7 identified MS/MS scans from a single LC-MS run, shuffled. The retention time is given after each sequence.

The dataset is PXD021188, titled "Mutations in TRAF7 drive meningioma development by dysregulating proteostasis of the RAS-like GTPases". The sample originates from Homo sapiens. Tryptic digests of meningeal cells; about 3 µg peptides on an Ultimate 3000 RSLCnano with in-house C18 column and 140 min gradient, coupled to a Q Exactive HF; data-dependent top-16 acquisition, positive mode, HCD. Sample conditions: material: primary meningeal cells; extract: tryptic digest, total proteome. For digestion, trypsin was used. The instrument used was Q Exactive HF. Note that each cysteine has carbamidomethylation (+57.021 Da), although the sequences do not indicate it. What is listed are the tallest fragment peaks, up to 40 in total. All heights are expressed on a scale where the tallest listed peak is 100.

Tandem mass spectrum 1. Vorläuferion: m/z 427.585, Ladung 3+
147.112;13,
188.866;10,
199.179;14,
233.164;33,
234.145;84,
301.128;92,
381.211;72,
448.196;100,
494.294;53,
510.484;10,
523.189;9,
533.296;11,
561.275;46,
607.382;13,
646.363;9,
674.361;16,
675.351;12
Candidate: YHFLILLFSK
Match probability: 99%
Assignments:
y1: 147.112
y2: 234.145
b2: 301.128
y3: 381.211
b3: 448.196
y4: 494.294
b4: 561.275
y5: 607.382
b5: 674.361
Retention time: 125.1 min

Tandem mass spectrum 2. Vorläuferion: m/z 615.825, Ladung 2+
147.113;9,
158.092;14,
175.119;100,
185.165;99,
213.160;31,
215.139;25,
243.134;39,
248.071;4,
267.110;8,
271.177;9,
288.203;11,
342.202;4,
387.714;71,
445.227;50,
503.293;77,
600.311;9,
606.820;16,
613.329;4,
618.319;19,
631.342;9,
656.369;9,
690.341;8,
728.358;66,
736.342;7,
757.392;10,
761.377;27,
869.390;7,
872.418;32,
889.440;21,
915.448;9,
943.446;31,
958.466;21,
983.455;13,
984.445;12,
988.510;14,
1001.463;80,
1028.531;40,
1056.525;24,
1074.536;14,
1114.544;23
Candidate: VIEDRDSQLR
Match probability: 99%
Assignments:
y1-NH3: 158.092
y1: 175.119
a2: 185.165
b2: 213.160
internal IE-CO: 215.139
internal IE: 243.134
y2-NH3: 271.177
y2: 288.203
b3: 342.202
y6²⁺: 387.714
y7²⁺: 445.227
y4: 503.293
y5-H2O: 600.311
parent-H2O²⁺: 606.820
b5: 613.329
y5: 618.319
b6: 728.358
y6-NH3: 757.392
y7-NH3: 872.418
y7: 889.440
a8: 915.448
b8: 943.446
y8-NH3: 1001.463
a9: 1028.531
b9: 1056.525
y9-NH3: 1114.544
Retention time: 41.0 min

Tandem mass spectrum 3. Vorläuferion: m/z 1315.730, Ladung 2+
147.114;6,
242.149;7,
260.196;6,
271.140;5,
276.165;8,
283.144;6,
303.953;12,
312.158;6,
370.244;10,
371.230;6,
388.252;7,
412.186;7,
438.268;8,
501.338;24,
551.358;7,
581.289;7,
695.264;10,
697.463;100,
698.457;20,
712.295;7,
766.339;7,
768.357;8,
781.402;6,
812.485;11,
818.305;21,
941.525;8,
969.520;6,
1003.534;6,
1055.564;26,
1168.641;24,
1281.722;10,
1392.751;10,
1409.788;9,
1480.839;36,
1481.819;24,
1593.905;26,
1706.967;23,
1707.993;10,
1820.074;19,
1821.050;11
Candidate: FYTENGVLLLAQLLNEDPVLQLK
Match probability: 99%
Assignments:
y1: 147.114
internal QL: 242.149
y2: 260.196
internal NGV: 271.140
a2: 283.144
y3-H2O: 370.244
y3-NH3: 371.230
y3: 388.252
b3: 412.186
internal PVLQ: 438.268
y4: 501.338
b6-NH3: 695.264
y6: 697.463
b6: 712.295
y7: 812.485
y8: 941.525
y9: 1055.564
y10: 1168.641
y11: 1281.722
y12-NH3: 1392.751
y12: 1409.788
y13: 1480.839
y14: 1593.905
y16: 1820.074
Retention time: 149.3 min

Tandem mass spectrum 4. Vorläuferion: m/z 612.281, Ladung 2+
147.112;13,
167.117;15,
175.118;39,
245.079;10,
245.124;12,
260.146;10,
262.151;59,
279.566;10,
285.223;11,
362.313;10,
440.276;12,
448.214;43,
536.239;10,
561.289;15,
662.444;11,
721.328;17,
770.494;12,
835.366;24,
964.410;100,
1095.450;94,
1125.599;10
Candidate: KMENCLGESR
Match probability: 99%
Assignments:
y1: 175.118
y2-NH3: 245.124
b2: 260.146
y2: 262.151
y4: 448.214
y5: 561.289
y6: 721.328
y7: 835.366
y8: 964.410
y9: 1095.450
Retention time: 37.2 min

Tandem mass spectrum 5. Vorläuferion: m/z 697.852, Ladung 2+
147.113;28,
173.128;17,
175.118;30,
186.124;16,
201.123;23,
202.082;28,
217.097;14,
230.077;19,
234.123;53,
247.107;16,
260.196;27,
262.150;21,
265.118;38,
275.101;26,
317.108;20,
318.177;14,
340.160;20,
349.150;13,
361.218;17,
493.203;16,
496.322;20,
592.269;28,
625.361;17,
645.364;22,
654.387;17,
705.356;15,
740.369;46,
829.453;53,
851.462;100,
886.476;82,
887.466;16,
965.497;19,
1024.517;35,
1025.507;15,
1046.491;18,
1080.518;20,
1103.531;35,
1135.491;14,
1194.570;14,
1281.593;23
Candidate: ISNDNPEEHVLK
Match probability: 99%
Assignments:
y1: 147.113
a2: 173.128
b2: 201.123
y2: 260.196
internal SND: 317.108
internal PEEH: 493.203
y4: 496.322
internal PEEHV: 592.269
y5: 625.361
internal PEEHVL: 705.356
y7: 851.462
y8: 965.497
y9: 1080.518
b10: 1135.491
y10: 1194.570
y11: 1281.593
Retention time: 52.1 min

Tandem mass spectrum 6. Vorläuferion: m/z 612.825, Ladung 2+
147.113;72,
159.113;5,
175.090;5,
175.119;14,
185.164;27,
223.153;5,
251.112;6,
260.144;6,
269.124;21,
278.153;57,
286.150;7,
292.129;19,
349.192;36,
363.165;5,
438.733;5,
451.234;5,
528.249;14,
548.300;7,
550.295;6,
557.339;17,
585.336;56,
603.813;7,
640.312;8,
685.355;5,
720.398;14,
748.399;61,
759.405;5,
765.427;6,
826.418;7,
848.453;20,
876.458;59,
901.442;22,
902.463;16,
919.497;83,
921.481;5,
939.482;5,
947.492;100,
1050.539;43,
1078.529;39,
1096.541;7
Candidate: ERLSVYQAMK
Match probability: 99%
Assignments:
y1: 147.113
y2-H2O: 260.144
b2-NH3: 269.124
y2: 278.153
b2: 286.150
internal YQ: 292.129
y3: 349.192
internal YQA: 363.165
b7²⁺: 438.733
y9²⁺: 548.300
a5: 557.339
b5: 585.336
parent-H2O²⁺: 603.813
y5: 640.312
b6: 748.399
y7: 826.418
b7: 876.458
a8: 919.497
y8-H2O: 921.481
b8: 947.492
a9: 1050.539
b9: 1078.529
Retention time: 60.9 min

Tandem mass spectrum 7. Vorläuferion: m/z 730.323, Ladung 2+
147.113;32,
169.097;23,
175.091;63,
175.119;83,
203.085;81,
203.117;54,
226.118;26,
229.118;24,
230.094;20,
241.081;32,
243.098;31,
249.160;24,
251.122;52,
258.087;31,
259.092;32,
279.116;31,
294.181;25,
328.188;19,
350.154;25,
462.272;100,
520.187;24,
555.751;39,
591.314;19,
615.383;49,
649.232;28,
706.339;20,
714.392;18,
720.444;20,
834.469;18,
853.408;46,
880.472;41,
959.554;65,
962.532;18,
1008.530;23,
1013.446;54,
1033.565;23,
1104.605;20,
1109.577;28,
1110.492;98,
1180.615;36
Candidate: MAFPCFDEPAFK
Match probability: 99%
Assignments:
y1: 147.113
internal PA: 169.097
a2: 175.091
b2: 203.085
y2: 294.181
b3: 350.154
y4: 462.272
internal PCFD: 520.187
y9²⁺: 555.751
y5: 591.314
internal PCFDE: 649.232
y6: 706.339
y7: 853.408
y8: 1013.446
y9: 1110.492
Retention time: 116.3 min